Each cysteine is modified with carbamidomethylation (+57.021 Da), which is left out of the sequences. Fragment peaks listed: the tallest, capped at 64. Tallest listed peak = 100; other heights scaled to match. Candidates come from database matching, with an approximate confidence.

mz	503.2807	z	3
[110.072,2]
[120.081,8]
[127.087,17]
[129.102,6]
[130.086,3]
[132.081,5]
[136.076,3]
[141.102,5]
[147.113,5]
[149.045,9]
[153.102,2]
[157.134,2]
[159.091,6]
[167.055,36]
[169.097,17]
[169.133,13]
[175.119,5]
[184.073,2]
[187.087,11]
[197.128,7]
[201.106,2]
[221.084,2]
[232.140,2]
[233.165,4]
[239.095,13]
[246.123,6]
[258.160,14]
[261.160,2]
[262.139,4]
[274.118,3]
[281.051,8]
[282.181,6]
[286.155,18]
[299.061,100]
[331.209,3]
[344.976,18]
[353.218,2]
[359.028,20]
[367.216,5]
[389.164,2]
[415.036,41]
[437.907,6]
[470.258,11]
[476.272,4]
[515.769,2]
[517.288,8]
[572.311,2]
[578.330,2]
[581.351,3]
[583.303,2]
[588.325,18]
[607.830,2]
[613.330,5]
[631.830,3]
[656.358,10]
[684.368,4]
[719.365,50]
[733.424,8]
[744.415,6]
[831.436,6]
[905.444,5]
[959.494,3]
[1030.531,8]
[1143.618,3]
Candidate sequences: {"VPPAIAQFAHTLDK": "90%"}
Monoisotopic mass: 1506.8195 Da | Mass error: +0.5 ppm | Share of listed intensity explained: 18% | Bonds covered: 12 of 13 | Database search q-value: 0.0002 | Source protein: 60S ribosomal protein L8 (A0A0F7SPL4) | Organism: Phaffia rhodozyma | Observed mass: 1506.820 Da
Annotation: a2 at 169.133; y13+++ at 470.258; y12++ at 656.358; y9 at 1030.531; imm F at 120.081; b2 at 197.128; y1-H2O at 129.102; y12+++ at 437.907; y7 at 831.436; y5 at 613.330; y1 at 147.113; y6 at 684.368; y4 at 476.272; y2 at 262.139; y10 at 1143.618; y8 at 959.494; y1-NH3 at 130.086; y11++ at 607.830; y10++ at 572.311; imm H at 110.072; y9++ at 515.769

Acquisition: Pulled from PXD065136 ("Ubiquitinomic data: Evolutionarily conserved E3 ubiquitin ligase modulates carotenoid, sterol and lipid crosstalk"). Sample organism: Phaffia rhodozyma. The sample: strain: CBS 6938; genotype: wild type; material: cells; time: 12 h culture; extract: K-ε-GG ubiquitin remnant peptide enrichment. Digest: trypsin. Acquisition: HCD on Q Exactive HF-X.